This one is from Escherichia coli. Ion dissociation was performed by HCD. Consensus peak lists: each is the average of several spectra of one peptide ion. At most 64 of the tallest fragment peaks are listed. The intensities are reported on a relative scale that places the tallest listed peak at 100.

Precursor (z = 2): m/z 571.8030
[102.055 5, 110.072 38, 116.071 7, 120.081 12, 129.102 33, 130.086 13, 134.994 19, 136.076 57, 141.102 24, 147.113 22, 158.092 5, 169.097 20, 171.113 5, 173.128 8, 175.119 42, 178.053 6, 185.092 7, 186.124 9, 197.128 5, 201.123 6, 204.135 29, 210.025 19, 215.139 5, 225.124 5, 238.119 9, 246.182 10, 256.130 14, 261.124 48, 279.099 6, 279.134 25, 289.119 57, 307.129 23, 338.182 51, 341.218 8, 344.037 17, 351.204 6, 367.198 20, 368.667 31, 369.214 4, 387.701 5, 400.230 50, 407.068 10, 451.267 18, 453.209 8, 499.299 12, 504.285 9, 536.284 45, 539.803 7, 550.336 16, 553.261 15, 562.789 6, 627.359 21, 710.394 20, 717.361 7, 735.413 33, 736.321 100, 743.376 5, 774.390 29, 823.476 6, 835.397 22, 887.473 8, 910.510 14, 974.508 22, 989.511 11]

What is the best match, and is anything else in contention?
- APSIM[Oxidation]QVPGAR - 99%

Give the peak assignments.
141.102,a2+
158.092,y1-NH3+
169.097,b2+
175.119,y1+
238.119,b3-H2O+
256.130,b3+
341.218,a4+
351.204,b4-H2O+
369.214,b4+
387.701,y7++
400.230,y4+
499.299,y5+
504.285,y10-CH4SO++
536.284,y10++
539.803,parent-CH4SO++
627.359,y6+
710.394,y7-CH4SO+
743.376,b7+
774.390,y7+
823.476,y8-CH4SO+
887.473,y8+
910.510,y9-CH4SO+
974.508,y9+

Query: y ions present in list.
y1, y4, y5, y6, y7, y8, y9 and y10.

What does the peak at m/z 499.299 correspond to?
m/z 499.299 = y5+; the last 5 residues (VPGAR), charge 1+.

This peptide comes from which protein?
Glutamate-pyruvate aminotransferase AlaC (alaC, P77434), residues 223 to 233.

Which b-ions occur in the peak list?
b2, b3, b4 and b7.